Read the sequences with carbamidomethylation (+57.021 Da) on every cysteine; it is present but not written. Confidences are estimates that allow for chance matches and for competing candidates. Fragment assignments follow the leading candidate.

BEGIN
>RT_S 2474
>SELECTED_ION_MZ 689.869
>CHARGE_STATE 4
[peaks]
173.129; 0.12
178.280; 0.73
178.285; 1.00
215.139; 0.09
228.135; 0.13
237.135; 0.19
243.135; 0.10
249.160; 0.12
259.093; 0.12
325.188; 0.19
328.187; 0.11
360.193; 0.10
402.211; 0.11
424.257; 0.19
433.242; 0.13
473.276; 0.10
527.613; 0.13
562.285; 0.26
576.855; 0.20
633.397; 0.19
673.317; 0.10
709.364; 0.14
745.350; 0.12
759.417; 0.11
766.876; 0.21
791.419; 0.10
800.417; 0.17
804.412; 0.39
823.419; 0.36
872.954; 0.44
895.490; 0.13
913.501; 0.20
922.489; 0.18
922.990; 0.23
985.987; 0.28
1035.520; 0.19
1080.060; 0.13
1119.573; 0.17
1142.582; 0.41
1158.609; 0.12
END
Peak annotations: 433.242 y4; 562.285 y5; 804.412 y7; 709.364 y12²⁺; 766.876 y13²⁺; 823.419 y14²⁺; 872.954 y15²⁺; 922.489 y16²⁺; 1080.060 y19²⁺; 800.417 b9; 913.501 b10; 673.317 y6-H2O; 325.188 b4-H2O; 424.257 b5-H2O; 895.490 b10-H2O; 328.187 internal DIV; 922.990 y16²⁺ 13C
Proposed peptide: AGITVGVSDIVVLDDKQEILEEAQSK (confidence 0.90)
PTMs: none
Elemental formula: C119H202N30O44
Calculated mass: 2755.4491 Da
Intensity explained: 42%
Order taken from the database: A1-V7, S8-D9, D15-I19, L20-E21, A23-K26

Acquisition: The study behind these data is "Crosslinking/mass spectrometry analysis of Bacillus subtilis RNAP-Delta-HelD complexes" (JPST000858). Crosslinking mass spectrometry was used to probe how binding of the delta subunit and HelD reshapes Bacillus subtilis RNA polymerase. RNAP purified from a helD/rpoE deletion strain was assembled alone, with delta, with HelD, or with both. Each complex was crosslinked with sulfo-SDA and analysed unfractionated and as size-exclusion fractions enriched for crosslinked peptides. Sample conditions: organism: Bacillus subtilis; material: purified RNA polymerase complex; genotype: RNAP from helD and rpoE (delta) deletion strain; treatment: HelD added; extract: SEC-enriched crosslinked peptides; fraction: SEC fraction 5. The protease used was trypsin. Instrument used: Orbitrap Fusion Lumos.